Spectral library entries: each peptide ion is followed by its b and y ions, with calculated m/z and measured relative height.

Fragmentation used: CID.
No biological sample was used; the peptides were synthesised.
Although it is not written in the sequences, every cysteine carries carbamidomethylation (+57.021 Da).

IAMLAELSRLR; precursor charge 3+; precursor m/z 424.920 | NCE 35
144.605	1	y2^2
175.119	1	y1
185.128	11	b2
266.172	1	y4^2
288.203	1	y2
316.169	2	b3
322.714	4	y5^2
387.235	3	y6^2
429.253	1	b4
444.304	1	y3
479.296	17	y8^2
493.279	1	b9^2
500.290	1	b5
531.336	1	y4
544.816	100	y9^2
549.821	1	b10^2
580.334	37	y10^2
629.333	1	b6
644.420	1	y5
742.417	1	b7
829.449	1	b8
985.550	1	b9

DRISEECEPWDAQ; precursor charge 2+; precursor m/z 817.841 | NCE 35
272.135	2	b2
333.140	4	y3
385.219	2	b3
472.251	3	b4
510.209	1	b8^2
519.220	2	y4
601.294	14	b5
616.273	83	y5
651.775	2	b10^2
709.288	6	b11^2
730.337	15	b6
744.807	60	b12^2
745.315	60	y6
760.328	1	y12^2
890.367	15	b7
905.346	8	y7
1019.410	100	b8
1034.388	8	y8
1116.463	3	b9
1163.431	3	y9
1250.463	3	y10
1302.542	19	b10
1363.547	3	y11
1417.569	21	b11
1488.606	26	b12

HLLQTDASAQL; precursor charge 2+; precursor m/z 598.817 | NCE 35
251.150	1	b2
260.160	22	y2
297.174	2	b5^2
331.198	12	y3
364.234	7	b3
390.206	12	b7^2
418.230	13	y4
469.241	38	b9^2
489.267	11	y5
492.293	35	b4
533.270	100	b10^2
593.341	1	b5
604.294	1	y6
705.341	8	y7
708.367	14	b6
779.405	37	b7
833.400	4	y8
866.437	45	b8
937.474	54	b9
946.484	1	y9
1059.568	22	y10
1065.532	7	b10

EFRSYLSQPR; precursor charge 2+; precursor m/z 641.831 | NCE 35
272.172	2	y2
277.118	1	b2
342.161	1	b5^2
382.208	1	y6^2
400.230	1	y3
433.219	2	b3
442.219	1	b7^2
487.262	5	y4
503.775	2	y8^2
506.248	1	b8^2
520.251	1	b4
577.309	100	y9^2
600.346	5	y5
683.315	1	b5
763.410	4	y6
796.399	2	b6
850.442	10	y7
883.431	2	b7
1006.543	1	y8
1011.489	8	b8
1108.542	2	b9
1153.611	1	y9

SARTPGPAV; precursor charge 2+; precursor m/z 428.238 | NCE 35
159.076	2	b2
189.123	1	y2
257.143	1	b5^2
285.653	1	b6^2
286.176	5	y3
315.178	2	b3
334.180	15	b7^2
343.198	1	y4
369.698	100	b8^2
384.722	1	y8^2
416.225	10	b4
440.250	10	y5
513.278	1	b5
541.298	2	y6
570.299	10	b6
667.352	1	b7
697.399	6	y7
738.389	10	b8
768.436	1	y8

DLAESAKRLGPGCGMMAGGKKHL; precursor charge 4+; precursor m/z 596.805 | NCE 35
175.788	1	y4^3
199.132	1	y3^2
213.803	1	y6^3
229.118	25	b2
237.482	1	y7^3
269.161	28	y2
281.162	2	y8^3
291.159	1	b8^3
291.690	2	y5^2
300.155	13	b3
320.200	8	y6^2
347.861	1	b10^3
355.719	8	y7^2
358.185	1	b7^2
380.212	1	b11^3
397.193	5	y11^3
397.256	5	y3
399.219	1	b12^3
416.200	2	y12^3
421.239	9	y8^2
429.198	8	b4
436.235	3	b8^2
448.551	2	y13^3
452.563	3	b13^3
467.558	4	y14^3
471.570	4	b14^3
486.760	6	y9^2
492.777	7	b9^2
505.253	3	y15^3
515.250	7	b15^3
515.270	7	y10^2
516.230	7	b5
525.351	6	y4
557.286	21	y16^3
582.372	18	y5
582.609	18	b17^3
587.267	3	b6
598.325	1	b12^2
599.985	1	y17^3
620.624	3	b19^3
623.664	27	y18^3
623.796	27	y12^2
639.394	53	y6
663.322	7	b20^3
672.323	29	y13^2
678.340	5	b13^2
700.833	23	y14^2
706.020	100	b21^3
706.851	72	b14^2
710.431	38	y7
715.362	14	b7
751.706	77	b22^3
772.371	76	b15^2
835.426	5	y16^2
837.892	45	b16^2
841.471	13	y8
871.463	2	b8
873.410	9	b17^2
899.474	4	y17^2
901.921	4	b18^2
930.432	8	b19^2
972.512	1	y9
978.508	3	y19^2
984.547	3	b9
994.479	17	b20^2
1029.533	2	y10
1041.569	2	b10
1058.527	16	b21^2
1078.548	1	y21^2
1135.090	1	y22^2
1138.621	1	b11
1189.564	1	y11
1195.643	1	b12
1246.585	2	y12
1343.638	1	y13
1513.744	1	y15
1543.736	1	b15
1674.776	1	b16

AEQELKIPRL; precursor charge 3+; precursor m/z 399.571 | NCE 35
132.102	1	y1
144.605	1	y2^2
193.132	1	y3^2
201.087	13	b2
249.674	1	y4^2
288.203	1	y2
313.721	2	y5^2
329.146	1	b3
350.187	3	b6^2
370.263	12	y6^2
385.256	16	y3
406.729	1	b7^2
434.784	4	y7^2
455.256	1	b8^2
458.188	3	b4
498.814	100	y8^2
533.306	1	b9^2
563.335	23	y9^2
571.272	3	b5
626.435	1	y5
699.367	3	b6
739.519	1	y6
812.451	1	b7
868.561	1	y7

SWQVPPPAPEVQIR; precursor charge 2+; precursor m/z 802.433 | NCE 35
274.119	3	b2
288.203	1	y2
402.177	14	b3
416.262	1	y3
455.261	1	y8^2
501.246	25	b4
503.788	5	y9^2
515.330	1	y4
552.314	52	y10^2
598.298	2	b5
601.848	3	y11^2
644.373	1	y5
665.878	2	y12^2
695.351	1	b6
741.425	5	y6
812.462	1	y7
863.441	3	b8
909.515	3	y8
960.494	1	b9
1006.568	5	y9
1089.536	1	b10
1103.621	100	y10
1188.605	1	b11
1202.689	3	y11
1316.663	1	b12
1330.748	1	y12
1429.747	1	b13

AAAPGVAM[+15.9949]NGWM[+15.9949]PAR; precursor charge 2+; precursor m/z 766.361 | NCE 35
246.156	1	y2
311.171	1	b4
343.209	19	y3
368.193	1	b5
424.198	1	y7^2
467.261	7	b6
490.244	8	y4
533.234	1	y9^2
538.298	3	b7
582.768	1	y10^2
611.279	1	y11^2
659.805	100	y12^2
676.324	2	y5
685.334	4	b8
695.324	45	y13^2
733.345	5	y6
799.377	2	b9
847.388	4	y7
856.398	1	b10
994.423	7	y8
1042.477	6	b11
1065.460	14	y9
1164.529	1	y10
1189.513	19	b12
1221.550	2	y11
1286.566	1	b13
1318.603	4	y12
1357.603	4	b14
1389.640	1	y13

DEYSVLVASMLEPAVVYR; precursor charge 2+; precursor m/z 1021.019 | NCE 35
338.182	3	y2
408.140	1	b3
437.251	18	y3
495.172	1	b4
536.319	2	y4
539.292	1	y9^2
594.241	1	b5
607.356	1	y5
618.326	1	y11^2
704.409	100	y6
707.325	3	b6
724.403	1	y13^2
773.937	1	y14^2
806.393	5	b7
817.453	1	y15^2
833.452	68	y7
877.430	11	b8
898.984	1	y16^2
946.536	49	y8
963.506	2	y17^2
964.462	8	b9
1077.576	42	y9
1095.503	7	b10
1164.608	18	y10
1208.587	38	b11
1235.645	16	y11
1334.714	4	y12
1337.629	46	b12
1434.682	1	b13
1447.798	3	y13
1505.719	1	b14
1546.866	1	y14
1604.788	18	b15
1633.898	1	y15
1703.856	5	b16
1866.919	2	b17